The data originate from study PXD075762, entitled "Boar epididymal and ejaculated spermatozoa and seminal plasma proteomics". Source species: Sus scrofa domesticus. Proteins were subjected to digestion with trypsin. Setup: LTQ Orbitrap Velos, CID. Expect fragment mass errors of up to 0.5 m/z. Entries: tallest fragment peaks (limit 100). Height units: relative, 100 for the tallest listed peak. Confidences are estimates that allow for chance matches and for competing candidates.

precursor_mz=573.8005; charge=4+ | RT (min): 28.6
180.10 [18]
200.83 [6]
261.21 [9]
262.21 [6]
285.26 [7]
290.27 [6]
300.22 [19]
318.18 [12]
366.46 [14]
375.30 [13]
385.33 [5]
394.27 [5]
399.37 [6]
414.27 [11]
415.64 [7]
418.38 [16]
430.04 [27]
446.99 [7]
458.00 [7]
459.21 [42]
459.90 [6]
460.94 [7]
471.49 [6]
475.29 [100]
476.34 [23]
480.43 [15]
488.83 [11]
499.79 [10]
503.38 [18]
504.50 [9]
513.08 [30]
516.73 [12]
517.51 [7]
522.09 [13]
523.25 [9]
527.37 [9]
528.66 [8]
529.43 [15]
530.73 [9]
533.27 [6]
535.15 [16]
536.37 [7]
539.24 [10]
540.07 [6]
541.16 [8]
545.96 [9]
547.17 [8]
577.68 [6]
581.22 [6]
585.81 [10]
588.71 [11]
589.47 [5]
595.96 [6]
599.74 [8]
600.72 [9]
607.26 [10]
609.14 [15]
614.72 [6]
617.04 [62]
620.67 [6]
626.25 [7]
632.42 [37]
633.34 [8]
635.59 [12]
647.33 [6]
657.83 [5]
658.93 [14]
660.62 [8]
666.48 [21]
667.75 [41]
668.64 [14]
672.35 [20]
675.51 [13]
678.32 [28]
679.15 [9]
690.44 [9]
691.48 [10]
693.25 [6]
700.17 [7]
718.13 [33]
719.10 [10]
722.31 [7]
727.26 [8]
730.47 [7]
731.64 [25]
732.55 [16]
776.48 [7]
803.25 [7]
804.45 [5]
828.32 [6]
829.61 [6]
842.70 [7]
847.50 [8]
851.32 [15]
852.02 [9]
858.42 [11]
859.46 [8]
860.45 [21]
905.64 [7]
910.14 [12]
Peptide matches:
  LM[Oxidation]EGKDPATTGVTKATTVGGVSR	99%
Elemental formula: C95H166N28O35S; Share of listed intensity explained: 29%; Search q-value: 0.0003; Source protein: Tubulin polymerization promoting protein family member 2 (TPPP2, A0A8D0QLY7); Residues: 97-119; Organism: Sus scrofa; Measured neutral mass: 2291.173 Da
Identified fragments: 418.38 -> y4; 475.29 -> y5; 675.51 -> y7; 776.48 -> y8; 847.50 -> y9; 588.71 -> y12(2+); 617.04 -> y13(2+); 667.75 -> y14(2+); 718.13 -> y15(2+); 261.21 -> b2; 690.44 -> b6; 858.42 -> b8; 480.43 -> b9(2+); 609.14 -> b12(2+); 476.34 -> y5 isotope